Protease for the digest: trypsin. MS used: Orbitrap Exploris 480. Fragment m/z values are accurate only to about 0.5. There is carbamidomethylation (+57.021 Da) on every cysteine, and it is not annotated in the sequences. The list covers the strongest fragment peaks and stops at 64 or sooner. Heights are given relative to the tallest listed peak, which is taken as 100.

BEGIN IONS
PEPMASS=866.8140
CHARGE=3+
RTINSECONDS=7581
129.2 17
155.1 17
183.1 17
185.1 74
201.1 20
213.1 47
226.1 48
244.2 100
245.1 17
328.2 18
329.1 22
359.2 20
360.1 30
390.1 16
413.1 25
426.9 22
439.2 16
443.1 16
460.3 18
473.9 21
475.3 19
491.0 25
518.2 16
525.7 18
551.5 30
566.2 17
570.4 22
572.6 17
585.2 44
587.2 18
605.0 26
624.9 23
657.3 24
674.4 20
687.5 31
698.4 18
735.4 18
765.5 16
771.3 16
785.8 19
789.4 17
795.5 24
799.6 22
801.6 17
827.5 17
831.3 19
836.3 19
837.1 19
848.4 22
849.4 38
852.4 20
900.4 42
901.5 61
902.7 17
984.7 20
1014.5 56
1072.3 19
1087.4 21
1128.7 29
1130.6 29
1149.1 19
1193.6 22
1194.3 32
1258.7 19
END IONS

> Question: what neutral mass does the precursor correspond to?
(m/z − 1.00728) × 3 = 2597.420 Da.

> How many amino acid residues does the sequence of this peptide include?
Length: 23 residues.

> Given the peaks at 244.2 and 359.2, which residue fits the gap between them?
For a gap of 115.0, the match is aspartate (D), with residue mass 115.0.

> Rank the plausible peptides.
VIPDFPKPGIMFQDITTLLLDPK (0.99)

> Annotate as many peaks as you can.
185.1: a2, 213.1: b2, 226.1: y2-H2O, 244.2: y2, 359.2: y3, 585.2: y5, 698.4: y6, 799.6: y7, 900.4: y8, 901.5: y16++, 1014.5: y18++, 1087.4: y19++, 1128.7: y10, 1193.6: y21++

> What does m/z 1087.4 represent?
The ion at m/z 1087.4 is y19++, corresponding to the last 19 residues (FPKPGIMFQDITTLLLDPK), charge 2+.